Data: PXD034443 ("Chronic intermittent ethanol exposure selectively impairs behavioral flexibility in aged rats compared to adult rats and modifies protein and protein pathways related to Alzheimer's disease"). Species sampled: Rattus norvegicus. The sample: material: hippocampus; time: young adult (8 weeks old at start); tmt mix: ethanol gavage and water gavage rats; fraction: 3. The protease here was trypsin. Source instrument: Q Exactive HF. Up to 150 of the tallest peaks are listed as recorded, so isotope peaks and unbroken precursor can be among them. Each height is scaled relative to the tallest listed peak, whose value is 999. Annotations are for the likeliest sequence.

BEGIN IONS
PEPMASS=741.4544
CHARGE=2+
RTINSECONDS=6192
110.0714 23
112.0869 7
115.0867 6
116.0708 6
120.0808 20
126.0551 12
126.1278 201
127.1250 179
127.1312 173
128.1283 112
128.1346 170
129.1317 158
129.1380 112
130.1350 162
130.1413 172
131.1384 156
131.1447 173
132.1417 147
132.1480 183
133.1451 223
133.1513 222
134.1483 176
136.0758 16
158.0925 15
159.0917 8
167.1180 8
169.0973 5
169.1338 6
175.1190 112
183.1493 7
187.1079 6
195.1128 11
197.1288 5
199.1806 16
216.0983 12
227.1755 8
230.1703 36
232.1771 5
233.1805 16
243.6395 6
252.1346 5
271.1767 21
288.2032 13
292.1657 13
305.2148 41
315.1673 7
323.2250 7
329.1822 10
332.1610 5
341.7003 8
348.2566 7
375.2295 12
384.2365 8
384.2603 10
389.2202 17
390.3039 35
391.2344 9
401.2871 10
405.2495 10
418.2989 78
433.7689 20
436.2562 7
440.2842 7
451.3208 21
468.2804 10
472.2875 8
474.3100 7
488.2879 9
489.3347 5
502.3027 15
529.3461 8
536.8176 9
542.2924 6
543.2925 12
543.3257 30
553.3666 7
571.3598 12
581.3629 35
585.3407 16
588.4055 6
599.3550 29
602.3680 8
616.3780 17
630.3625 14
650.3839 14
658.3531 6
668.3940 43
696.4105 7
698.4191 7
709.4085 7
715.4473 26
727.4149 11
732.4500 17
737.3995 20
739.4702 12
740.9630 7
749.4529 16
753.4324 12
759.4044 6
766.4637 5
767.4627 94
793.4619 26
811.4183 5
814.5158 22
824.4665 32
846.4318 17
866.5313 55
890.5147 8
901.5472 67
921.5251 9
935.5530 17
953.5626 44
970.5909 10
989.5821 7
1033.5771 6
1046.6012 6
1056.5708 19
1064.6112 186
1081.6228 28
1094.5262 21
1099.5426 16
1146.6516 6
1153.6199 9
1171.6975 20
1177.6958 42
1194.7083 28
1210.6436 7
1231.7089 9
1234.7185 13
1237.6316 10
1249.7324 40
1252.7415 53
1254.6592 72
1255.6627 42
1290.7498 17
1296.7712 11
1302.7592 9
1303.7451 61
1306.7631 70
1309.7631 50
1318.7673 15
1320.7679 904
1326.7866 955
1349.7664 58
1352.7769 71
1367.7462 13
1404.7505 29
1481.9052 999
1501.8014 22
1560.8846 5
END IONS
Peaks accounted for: 112.0869 immonium R-NH3, 126.1278 reporter, 127.1250 reporter, 127.1312 reporter, 128.1283 reporter, 128.1346 reporter, 129.1317 reporter, 129.1380 reporter, 130.1350 reporter, 130.1413 reporter, 131.1384 reporter, 131.1447 reporter, 132.1417 reporter, 132.1480 reporter, 133.1451 reporter, 133.1513 reporter, 134.1483 reporter, 136.0758 immonium Y, 158.0925 y1-NH3, 175.1190 y1, 271.1767 y2-NH3, 288.2032 y2, 305.2148 cleaved tag, 315.1673 internal VSQ, 329.1822 internal SQL, 384.2603 y3-NH3, 390.3039 a1, 401.2871 y3, 418.2989 b1, 529.3461 y4, 553.3666 a2, 581.3629 b2, 599.3550 y5-NH3, 616.3780 y5, 650.3839 b3-H2O, 668.3940 b3, 698.4191 y6-NH3, 715.4473 y6, 732.4500 p-H2O^2, 739.4702 a4, 749.4529 b4-H2O, 767.4627 b4, 814.5158 y7, 866.5313 b5, 901.5472 y8, 935.5530 b6-H2O, 953.5626 b6, 1046.6012 y9-H2O, 1064.6112 y9, 1081.6228 b7, 1194.7083 b8, 1481.9052 p
Plausible peptides:
  [TMTpro]-LYSVVSQLIR - 99%
Mods: a TMTpro tag on the N-terminus
Chemical formula: C62[13C]7H117N15[15N]2O18
Calculated monoisotopic mass: 1480.8938 Da
Precursor mass error: +0.3 ppm
Protein match: ubiquitinyl hydrolase 1 (Usp9x, A0A0G2K2C7)
Taxon: Rattus norvegicus